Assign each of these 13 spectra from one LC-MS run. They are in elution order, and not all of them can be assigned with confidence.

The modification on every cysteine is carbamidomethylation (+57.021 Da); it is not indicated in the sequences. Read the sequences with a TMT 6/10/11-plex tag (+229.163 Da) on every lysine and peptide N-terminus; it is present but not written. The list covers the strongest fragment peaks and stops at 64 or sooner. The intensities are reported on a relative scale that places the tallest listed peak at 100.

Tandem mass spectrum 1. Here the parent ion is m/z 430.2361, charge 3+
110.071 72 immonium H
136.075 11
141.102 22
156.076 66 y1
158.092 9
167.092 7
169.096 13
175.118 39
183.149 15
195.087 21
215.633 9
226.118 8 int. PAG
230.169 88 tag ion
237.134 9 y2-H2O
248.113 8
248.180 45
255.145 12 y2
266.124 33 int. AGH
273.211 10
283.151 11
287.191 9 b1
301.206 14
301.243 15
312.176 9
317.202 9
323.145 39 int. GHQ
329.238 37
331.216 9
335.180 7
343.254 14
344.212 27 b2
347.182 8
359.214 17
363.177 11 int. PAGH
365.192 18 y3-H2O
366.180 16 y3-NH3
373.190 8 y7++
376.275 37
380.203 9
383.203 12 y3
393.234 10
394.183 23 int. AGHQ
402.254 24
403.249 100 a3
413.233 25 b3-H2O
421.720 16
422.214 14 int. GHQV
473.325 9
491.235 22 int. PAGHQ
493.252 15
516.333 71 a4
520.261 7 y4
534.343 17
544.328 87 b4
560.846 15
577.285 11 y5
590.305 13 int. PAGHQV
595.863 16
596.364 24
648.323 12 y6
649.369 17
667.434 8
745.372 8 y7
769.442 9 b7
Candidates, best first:
1. GGSLPAGHQVH, probability 0.99
Precursor mass error: -1.7 ppm
Backbone bonds with an ion: 9 of 10
Observed mass: 1287.686 Da
Termini: one end was not made by the enzyme

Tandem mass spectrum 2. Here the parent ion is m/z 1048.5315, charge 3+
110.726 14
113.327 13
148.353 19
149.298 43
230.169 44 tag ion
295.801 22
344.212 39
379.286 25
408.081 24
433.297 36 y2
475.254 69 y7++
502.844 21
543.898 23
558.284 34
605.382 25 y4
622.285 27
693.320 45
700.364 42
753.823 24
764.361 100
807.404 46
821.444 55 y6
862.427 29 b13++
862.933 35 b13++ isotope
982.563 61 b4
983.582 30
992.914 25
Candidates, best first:
1. EKEHPAGGASGEDASGPGTQSETAGK at M+1, probability 0.60
Observed mass: 3142.573 Da (M+1 peak)

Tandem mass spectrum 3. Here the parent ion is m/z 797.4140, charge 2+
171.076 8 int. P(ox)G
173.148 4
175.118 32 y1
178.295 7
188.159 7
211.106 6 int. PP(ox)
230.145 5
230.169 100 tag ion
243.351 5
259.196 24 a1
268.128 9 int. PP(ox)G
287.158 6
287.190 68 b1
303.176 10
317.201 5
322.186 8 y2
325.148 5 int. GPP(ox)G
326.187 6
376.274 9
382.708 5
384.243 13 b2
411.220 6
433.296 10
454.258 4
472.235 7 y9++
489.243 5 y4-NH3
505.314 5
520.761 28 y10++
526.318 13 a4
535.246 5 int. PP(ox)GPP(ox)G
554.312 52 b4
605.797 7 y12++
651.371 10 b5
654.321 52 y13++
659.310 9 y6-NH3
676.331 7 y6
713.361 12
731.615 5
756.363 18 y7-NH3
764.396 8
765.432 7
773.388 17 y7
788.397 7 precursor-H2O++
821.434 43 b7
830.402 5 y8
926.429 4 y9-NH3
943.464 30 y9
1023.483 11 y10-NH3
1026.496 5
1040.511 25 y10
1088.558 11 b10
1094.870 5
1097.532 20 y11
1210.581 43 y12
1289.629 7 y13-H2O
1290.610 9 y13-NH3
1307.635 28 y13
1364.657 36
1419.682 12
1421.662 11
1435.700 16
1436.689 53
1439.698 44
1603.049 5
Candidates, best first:
1. GPP(ox)GPP(ox)GPP(ox)GPSFR, probability 0.75
Observed mass: 1592.813 Da

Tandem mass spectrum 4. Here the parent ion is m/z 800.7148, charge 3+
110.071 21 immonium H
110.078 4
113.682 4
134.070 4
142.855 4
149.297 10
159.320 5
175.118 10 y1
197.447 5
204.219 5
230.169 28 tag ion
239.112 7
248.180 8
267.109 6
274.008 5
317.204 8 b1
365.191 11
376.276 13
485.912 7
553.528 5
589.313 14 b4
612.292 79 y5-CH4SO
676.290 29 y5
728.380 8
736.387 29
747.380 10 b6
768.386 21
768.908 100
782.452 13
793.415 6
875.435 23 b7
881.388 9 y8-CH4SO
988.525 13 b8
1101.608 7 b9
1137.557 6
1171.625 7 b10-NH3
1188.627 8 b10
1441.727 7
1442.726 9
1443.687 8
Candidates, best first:
1. SSGQSAQLLSHEPGDPPCM(ox)R at M+1, probability 0.70
2. SSGQSAQLLSHEPGDP(ox)PCMR at M+1, probability 0.10
3. SSGQSAQLLSHEPGDPP(ox)CMR at M+1, probability 0.10
Observed mass: 2399.123 Da (M+1 peak)

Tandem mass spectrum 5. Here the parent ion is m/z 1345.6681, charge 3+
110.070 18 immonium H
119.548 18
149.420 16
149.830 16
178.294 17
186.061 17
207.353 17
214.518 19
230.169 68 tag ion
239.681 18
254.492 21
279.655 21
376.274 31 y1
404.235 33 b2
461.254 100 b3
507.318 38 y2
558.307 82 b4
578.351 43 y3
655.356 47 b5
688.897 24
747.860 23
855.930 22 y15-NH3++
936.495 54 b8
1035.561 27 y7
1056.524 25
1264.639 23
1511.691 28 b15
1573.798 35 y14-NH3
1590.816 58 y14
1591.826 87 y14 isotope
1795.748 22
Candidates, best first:
1. SSGPPPPSGSSGSEAAAGAAAPASQHPATGTGAVQTEAMK at M+1, probability 0.85
Backbone bonds with an ion: 11 of 39
Observed mass: 4033.982 Da (M+1 peak)

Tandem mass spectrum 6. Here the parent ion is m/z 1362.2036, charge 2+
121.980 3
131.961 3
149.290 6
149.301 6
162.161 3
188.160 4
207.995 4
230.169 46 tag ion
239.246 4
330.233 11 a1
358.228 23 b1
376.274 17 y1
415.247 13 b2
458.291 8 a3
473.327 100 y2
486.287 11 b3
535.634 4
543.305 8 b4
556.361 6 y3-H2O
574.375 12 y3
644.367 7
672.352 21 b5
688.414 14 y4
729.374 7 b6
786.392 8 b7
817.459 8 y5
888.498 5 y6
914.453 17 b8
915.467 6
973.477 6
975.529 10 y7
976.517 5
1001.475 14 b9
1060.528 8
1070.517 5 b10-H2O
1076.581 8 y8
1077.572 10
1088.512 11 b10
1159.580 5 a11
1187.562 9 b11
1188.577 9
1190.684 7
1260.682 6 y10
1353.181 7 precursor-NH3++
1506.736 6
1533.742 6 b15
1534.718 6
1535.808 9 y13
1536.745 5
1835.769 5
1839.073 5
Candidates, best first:
1. QGAGEGGQSSVSSTALTSAENTPK at M+1, probability 0.99
Backbone bonds with an ion: 21 of 23
Observed mass: 2722.393 Da (M+1 peak)

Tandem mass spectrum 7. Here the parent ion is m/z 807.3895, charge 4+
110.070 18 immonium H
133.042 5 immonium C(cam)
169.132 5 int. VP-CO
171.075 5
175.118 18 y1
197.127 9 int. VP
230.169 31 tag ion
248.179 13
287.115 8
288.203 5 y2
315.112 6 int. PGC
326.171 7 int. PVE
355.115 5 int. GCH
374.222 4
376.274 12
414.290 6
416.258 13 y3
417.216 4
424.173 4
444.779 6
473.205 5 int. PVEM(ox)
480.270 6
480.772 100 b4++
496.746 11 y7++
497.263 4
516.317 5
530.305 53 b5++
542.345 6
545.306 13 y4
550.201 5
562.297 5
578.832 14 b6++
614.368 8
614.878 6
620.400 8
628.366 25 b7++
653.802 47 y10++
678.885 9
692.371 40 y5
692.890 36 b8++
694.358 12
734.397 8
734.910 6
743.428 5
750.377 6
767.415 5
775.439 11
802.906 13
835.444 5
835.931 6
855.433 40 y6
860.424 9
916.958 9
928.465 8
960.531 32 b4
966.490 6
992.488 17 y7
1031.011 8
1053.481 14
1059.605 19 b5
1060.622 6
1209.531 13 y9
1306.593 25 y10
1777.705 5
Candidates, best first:
1. EKEDVPVEM(ox)SNGEPGCHYFEQLR at M+2, probability 0.80
2. EKEDVPVEM(ox)SN(deam)GEPGCHYFEQLR at M+1, probability 0.20
Observed mass: 3225.529 Da (M+2 peak)

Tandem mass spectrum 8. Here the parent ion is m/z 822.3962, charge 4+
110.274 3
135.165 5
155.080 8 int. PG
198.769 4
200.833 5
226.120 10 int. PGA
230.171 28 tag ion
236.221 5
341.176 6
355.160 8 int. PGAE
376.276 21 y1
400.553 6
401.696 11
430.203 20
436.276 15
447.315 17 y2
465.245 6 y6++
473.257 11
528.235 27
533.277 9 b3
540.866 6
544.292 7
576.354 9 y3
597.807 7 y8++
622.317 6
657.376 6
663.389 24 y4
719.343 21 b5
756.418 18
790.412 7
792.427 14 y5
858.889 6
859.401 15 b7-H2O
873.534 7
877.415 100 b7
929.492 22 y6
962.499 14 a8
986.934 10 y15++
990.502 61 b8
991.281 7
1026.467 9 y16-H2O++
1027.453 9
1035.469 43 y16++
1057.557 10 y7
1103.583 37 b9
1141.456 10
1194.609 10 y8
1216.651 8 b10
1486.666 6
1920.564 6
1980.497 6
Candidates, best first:
1. DTSADTGLLLPGAEETMCHQHESEAK at M+1, probability 0.99
Backbone bonds with an ion: 15 of 25
Observed mass: 3285.556 Da (M+1 peak)

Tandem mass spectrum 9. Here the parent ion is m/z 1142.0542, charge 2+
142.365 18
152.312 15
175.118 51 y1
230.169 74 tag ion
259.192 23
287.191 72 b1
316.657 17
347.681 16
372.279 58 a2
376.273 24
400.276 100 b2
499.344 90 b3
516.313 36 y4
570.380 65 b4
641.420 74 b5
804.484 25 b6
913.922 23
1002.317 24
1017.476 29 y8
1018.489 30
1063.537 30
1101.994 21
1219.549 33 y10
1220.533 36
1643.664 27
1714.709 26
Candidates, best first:
1. GLVAAYSGDSDNEEELVER at M+1, probability 0.99
Backbone bonds with an ion: 10 of 18
Observed mass: 2282.094 Da (M+1 peak)

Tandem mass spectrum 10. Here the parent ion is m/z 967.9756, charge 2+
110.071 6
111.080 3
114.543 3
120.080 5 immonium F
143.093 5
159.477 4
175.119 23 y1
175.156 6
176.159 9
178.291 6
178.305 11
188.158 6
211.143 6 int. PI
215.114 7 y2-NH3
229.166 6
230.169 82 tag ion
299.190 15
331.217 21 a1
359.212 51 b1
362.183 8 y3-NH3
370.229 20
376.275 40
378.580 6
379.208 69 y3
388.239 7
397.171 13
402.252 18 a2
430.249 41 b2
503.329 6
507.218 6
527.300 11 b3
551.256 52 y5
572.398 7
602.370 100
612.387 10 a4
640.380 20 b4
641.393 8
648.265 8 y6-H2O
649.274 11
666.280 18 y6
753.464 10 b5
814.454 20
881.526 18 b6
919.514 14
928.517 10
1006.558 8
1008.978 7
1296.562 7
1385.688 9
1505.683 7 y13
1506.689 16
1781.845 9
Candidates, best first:
1. EAPILQMEQN(deam)GDFGR, probability 0.90
Precursor mass error: -2.1 ppm
Backbone bonds with an ion: 10 of 14
Observed mass: 1933.937 Da

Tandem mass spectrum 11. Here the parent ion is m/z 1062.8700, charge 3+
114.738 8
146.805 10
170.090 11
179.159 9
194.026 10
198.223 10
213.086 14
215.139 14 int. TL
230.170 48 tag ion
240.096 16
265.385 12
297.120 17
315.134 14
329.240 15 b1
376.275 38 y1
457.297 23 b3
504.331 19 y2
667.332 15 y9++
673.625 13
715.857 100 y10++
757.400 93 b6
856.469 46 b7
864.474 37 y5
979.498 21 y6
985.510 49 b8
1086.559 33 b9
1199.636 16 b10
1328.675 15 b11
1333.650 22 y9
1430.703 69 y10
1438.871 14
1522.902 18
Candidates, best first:
1. VGANGEVETLEQGELPPQEDSSWQK at M+1, probability 0.98
Backbone bonds with an ion: 14 of 24
Observed mass: 3185.588 Da (M+1 peak)

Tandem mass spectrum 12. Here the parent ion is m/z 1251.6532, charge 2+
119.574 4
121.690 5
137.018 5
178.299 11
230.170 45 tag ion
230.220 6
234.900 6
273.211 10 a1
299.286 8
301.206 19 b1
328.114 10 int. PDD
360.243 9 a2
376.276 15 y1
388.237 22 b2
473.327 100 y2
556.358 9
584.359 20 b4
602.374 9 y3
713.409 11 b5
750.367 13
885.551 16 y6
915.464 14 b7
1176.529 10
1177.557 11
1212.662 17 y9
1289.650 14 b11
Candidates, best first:
1. ASPVESDSSSIPDDLGLEPK at M+1, probability 0.99
Backbone bonds with an ion: 10 of 19
Observed mass: 2501.292 Da (M+1 peak)

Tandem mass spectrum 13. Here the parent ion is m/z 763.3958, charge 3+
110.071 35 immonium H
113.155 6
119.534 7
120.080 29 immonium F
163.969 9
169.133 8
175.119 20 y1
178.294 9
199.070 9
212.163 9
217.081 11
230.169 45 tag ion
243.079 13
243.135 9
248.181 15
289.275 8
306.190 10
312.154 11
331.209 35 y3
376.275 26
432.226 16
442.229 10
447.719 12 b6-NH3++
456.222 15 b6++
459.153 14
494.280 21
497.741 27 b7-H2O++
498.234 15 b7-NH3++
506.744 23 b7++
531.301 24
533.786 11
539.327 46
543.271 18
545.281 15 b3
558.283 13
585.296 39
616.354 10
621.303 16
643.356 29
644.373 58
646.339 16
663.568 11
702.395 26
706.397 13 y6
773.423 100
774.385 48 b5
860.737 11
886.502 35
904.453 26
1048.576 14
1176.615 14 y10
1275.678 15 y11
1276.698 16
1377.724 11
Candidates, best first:
1. EGETQHTVEIEVIFDGVR at M+1, probability 0.70
Observed mass: 2287.166 Da (M+1 peak)

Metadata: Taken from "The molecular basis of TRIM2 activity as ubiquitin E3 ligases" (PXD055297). The study covers Homo sapiens and Mus musculus. The study identifies ubiquitination substrates of the E3 ligase TRIM2 with ubiquitin-specific proximity labelling and TMT proteomics in transfected HEK293-T cells, maps TMEM106B ubiquitination sites and interactors, and profiles the full proteome of wild type versus TRIM2/TRIM3 double knockout mouse stem cell-derived neurons. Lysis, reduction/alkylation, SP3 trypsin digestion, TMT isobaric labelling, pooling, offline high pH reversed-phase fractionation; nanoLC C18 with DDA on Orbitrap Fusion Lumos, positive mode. The sample: method: TMT isobaric labelling, high pH reversed-phase fractionation, nanoLC-MS/MS DDA; fraction: fraction 7. Peptides were produced with trypsin as the protease. How were the ions fragmented? By HCD.